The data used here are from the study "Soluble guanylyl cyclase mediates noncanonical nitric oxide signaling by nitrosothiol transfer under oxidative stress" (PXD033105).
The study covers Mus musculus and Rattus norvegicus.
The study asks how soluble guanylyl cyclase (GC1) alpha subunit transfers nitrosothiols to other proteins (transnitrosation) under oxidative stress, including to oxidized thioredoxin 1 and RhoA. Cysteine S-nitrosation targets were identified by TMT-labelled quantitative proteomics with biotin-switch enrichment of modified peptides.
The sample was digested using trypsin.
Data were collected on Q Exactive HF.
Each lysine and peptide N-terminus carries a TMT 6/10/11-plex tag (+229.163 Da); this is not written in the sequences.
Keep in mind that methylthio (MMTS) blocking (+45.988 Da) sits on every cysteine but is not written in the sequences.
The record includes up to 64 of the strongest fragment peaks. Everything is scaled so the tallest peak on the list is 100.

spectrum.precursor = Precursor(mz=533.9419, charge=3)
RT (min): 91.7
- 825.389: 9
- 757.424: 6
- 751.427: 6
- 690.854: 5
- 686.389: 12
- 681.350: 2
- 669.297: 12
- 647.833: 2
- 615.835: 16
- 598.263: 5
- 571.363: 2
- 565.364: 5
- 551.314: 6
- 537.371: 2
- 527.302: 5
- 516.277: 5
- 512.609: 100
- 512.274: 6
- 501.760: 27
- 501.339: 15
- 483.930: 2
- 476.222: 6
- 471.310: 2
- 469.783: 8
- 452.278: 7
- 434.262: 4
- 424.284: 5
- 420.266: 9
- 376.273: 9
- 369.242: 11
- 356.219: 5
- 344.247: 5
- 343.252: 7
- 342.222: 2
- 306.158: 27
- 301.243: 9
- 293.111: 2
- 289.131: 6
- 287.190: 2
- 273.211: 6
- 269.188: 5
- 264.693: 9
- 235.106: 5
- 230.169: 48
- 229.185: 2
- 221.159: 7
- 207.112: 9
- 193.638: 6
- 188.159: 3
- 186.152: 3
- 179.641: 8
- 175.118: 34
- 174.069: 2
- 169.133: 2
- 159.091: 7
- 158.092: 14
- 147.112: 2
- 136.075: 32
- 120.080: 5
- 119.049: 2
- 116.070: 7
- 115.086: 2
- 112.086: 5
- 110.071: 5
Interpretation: RM(ox)IEGVAYEMR
Certainty: 0.99
Mods: oxidation on M2; Formula: C65[13C]4H115N18[15N]O20S2; Cleavages seen: 6 of 10; Observed mass: 1598.804 Da; Order not shown by the fragments: M2-E4, G5-V6, Y8-E9
Peak assignments: 112.086: imm R-NH3, 136.075: imm Y, 158.092: y1-NH3, 175.118: y1, 193.638: b1^2, 230.169: whole tag, 289.131: y2-NH3, 306.158: y2, 512.609: p-CH4SO^3, 516.277: b2-NH3, 598.263: y4, 647.833: b9^2, 669.297: y5, 757.424: b4-H2O, 825.389: y7